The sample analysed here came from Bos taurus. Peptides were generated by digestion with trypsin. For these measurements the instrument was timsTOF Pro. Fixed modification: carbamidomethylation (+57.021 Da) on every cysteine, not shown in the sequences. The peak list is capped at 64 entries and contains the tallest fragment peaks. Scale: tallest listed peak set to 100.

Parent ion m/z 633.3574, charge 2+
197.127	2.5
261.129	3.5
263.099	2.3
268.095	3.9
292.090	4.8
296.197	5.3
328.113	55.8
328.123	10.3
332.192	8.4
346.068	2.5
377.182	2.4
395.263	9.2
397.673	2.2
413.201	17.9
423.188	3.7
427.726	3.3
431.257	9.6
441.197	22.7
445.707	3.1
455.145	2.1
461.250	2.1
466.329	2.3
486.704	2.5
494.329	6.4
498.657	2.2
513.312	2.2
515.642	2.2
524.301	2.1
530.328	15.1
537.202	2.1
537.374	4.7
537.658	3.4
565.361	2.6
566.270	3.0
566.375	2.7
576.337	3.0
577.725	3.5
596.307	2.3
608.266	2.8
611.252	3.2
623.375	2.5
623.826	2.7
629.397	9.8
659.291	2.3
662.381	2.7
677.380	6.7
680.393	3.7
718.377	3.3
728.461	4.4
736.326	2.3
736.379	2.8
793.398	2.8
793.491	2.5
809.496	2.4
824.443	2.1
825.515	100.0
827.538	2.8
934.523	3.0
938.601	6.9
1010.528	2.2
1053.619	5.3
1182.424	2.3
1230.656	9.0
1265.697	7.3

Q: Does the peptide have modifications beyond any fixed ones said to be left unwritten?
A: No, there is none to report.

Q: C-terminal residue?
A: That is lysine (K).

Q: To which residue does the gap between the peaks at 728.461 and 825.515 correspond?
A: Delta = 97.054; match: proline (P) (residue mass 97.053).

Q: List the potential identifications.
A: DPDLPVVVVANK
Confidence: 0.99

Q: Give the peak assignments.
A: 197.127 int PV; 296.197 int PVV; 328.113 b3; 332.192 y3; 395.263 int PVVV; 413.201 a4; 423.188 b4-H2O; 431.257 y4; 441.197 b4; 494.329 int PVVVV; 530.328 y5; 629.397 y6; 718.377 b7-H2O; 728.461 y7; 736.379 b7; 825.515 y8; 934.523 b9; 938.601 y9; 1053.619 y10; 1265.697 precursor

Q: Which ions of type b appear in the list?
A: b3, b4, b7 and b9.

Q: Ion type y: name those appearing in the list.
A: y3, y4, y5, y6, y7, y8, y9 and y10.

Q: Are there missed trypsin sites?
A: None.

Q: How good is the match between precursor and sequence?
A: Theory gives m/z 633.3586; the error is then -1.9 ppm.